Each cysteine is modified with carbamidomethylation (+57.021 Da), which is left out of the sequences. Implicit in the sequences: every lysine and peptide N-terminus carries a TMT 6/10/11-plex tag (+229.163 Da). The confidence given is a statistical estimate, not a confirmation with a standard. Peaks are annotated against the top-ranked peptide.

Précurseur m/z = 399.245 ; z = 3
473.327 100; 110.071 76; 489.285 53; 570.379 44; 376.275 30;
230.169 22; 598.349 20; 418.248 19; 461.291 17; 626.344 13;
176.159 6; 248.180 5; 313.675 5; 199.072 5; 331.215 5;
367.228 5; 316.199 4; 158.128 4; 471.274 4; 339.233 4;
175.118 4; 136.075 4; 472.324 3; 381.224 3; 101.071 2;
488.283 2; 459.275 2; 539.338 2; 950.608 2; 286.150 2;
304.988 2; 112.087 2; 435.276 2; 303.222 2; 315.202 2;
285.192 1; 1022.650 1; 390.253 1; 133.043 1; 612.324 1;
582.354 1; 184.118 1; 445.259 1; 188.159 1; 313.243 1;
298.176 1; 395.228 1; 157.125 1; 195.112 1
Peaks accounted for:
376.275 y(1) +K
473.327 y(2) +P
570.379 y(3) +P
331.215 b(1) +T
418.248 b(2) +S
489.285 b(3) +A
626.344 b(4) +H
313.675 b(4)^2+
381.224 y(5)-NH3^2+
471.274 b(3)-H2O
303.222 a(1)
390.253 a(2)
461.291 a(3)
598.349 a(4)
195.112 internal PP
110.071 immonium H
230.169 cleaved tag
Call: TSAHPPK
P(correct): 98%
Modified residues: only the fixed ones
Molecular formula: C48[13C]8H92N12[15N]2O14
Intensity explained: 84%
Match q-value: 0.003
From protein: Uncharacterized protein (NEMVEDRAFT_v1g248893, A7TCV6)
Location: 56-62
Observed mass: 1194.713 Da
Order taken from the database: none

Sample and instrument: The sample was prepared from Nematostella vectensis. Digestion protease: trypsin. The instrument was Q Exactive.